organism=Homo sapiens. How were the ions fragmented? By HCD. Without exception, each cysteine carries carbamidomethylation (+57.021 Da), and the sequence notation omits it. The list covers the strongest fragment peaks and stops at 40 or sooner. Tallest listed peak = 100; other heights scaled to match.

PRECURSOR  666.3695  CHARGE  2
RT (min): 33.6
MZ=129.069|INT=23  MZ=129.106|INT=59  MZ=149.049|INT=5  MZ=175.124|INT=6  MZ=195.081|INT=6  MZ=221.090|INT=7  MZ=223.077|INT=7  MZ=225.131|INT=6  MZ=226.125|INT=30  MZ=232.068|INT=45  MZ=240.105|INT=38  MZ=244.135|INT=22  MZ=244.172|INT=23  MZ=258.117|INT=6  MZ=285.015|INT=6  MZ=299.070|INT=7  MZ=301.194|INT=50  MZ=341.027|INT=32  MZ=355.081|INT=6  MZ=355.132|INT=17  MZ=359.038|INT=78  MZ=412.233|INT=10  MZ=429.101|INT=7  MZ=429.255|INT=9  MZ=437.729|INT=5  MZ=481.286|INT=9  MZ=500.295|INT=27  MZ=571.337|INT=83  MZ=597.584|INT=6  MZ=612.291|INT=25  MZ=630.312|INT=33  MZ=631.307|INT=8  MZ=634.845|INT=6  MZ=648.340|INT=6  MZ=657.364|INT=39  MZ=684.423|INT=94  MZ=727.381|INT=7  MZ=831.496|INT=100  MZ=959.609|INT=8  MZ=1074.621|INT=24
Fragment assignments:
- 631.307: b5-NH3
- 648.340: b5
- 657.364: prec-H2O++
Call: EKN[Deamidated]KFIAAQGPK (0.60); else anything else (0.40)
Observed mass: 1330.724 Da